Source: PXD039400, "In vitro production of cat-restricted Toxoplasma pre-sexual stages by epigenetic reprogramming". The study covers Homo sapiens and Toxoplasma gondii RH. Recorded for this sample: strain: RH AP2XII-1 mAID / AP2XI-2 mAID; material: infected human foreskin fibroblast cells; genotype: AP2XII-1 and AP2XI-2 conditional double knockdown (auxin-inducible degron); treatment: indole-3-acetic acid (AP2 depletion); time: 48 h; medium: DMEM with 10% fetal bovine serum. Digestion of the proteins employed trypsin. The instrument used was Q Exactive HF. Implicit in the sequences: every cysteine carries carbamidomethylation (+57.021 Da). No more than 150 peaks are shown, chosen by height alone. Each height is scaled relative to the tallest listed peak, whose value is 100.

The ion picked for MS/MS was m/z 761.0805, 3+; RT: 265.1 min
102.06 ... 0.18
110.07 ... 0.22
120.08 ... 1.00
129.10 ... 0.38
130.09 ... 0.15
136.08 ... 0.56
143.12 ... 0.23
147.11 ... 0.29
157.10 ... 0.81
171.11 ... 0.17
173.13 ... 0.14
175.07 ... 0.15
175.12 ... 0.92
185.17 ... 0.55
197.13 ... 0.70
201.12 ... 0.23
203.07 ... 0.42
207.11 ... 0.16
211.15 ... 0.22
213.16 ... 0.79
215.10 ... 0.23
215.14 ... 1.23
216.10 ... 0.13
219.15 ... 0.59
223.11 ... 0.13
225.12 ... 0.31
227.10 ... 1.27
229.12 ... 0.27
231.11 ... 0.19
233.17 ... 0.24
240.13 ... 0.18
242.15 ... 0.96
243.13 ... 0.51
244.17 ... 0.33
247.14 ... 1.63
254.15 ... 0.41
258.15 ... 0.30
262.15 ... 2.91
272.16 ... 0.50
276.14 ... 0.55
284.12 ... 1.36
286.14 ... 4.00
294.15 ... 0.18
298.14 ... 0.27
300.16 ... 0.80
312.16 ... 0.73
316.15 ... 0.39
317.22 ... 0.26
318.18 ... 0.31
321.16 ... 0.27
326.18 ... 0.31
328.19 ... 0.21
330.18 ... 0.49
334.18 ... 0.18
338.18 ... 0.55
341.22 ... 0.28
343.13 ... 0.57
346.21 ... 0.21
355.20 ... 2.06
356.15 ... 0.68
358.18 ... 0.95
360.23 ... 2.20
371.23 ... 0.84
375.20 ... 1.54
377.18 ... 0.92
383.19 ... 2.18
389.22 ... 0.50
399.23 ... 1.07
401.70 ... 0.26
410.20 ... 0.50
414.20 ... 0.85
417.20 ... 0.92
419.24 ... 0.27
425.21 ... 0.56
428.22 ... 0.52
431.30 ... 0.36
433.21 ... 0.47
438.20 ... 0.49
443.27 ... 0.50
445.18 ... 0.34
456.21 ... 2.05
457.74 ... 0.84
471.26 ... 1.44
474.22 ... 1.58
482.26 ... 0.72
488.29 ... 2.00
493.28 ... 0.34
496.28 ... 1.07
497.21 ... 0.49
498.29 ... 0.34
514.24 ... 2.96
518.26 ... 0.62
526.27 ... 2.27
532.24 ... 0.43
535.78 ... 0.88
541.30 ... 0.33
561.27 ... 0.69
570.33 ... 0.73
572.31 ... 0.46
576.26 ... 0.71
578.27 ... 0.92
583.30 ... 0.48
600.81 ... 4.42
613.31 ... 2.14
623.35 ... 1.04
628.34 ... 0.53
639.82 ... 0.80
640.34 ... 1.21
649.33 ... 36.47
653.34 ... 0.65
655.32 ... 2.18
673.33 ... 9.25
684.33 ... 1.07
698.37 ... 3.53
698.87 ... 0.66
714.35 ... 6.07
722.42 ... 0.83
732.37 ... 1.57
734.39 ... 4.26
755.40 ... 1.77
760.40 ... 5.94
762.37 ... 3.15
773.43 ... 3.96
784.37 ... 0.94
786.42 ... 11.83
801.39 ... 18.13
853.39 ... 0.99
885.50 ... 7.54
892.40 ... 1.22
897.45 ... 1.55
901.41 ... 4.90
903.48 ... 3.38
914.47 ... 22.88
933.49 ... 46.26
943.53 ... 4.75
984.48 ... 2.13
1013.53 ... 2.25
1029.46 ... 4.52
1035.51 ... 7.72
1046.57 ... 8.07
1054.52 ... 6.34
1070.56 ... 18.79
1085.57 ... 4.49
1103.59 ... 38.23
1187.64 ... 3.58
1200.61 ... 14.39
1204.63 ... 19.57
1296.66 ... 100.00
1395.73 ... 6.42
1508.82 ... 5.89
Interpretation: VGEIQFVLVPEGVLSTVHDSR
Assignment confidence: 99%
Precursor mass error: +3.6 ppm
Matched intensity: 52%
Measured neutral mass: 2280.220 Da
Residues the ladder does not order: V1-G2, I4-V7, P10-E11, G12-V13
Labelled peaks:
m/z 175.12: y1
m/z 262.15: y2
m/z 377.18: y3
m/z 514.24: y4
m/z 613.31: y5
m/z 714.35: y6
m/z 801.39: y7
m/z 914.47: y8
m/z 457.74: y8++
m/z 1070.56: y10
m/z 535.78: y10++
m/z 1296.66: y12
m/z 1395.73: y13
m/z 698.37: y13++
m/z 1508.82: y14
m/z 157.10: b2
m/z 286.14: b3
m/z 773.43: b7
m/z 497.21: y4-NH3
m/z 784.37: y7-NH3
m/z 639.82: y12-H2O++
m/z 933.49: y17-NH3++
m/z 129.10: a2
m/z 258.15: a3
m/z 755.40: precursor-NH3+++
m/z 173.13: int(LS-CO)
m/z 185.17: int(VL-CO)
m/z 197.13: int(VP)
m/z 201.12: int(LS)
m/z 213.16: int(VL)
m/z 215.14: int(EI-CO)
m/z 219.15: int(FV-CO)
m/z 225.12: int(EI-H2O)
m/z 227.10: int(PE)
m/z 242.15: int(IQ)
m/z 243.13: int(EI)
m/z 247.14: int(FV)
m/z 276.14: int(QF)
m/z 284.12: int(PEG)
m/z 300.16: int(GEI)
m/z 360.23: int(FVL)
m/z 383.19: int(VPEG)
m/z 389.22: int(IQF)
m/z 428.22: int(GEIQ)
m/z 488.29: int(IQFV)
m/z 496.28: int(PEGVL)
m/z 518.26: int(EIQF)
m/z 102.06: imm E
m/z 110.07: imm H
m/z 120.08: imm F
m/z 698.87: y13++ 13C
Likely co-fragmented peptide: SDLTGIFLFTSYR/2 at m/z 760.39, with b2 203.07, b3 316.15, y2 338.18, b4 417.20, y3 425.21, b5 474.22, y4 526.27, y5 673.33, y6 786.42, y8 1046.57, y9 1103.59, y10 1204.63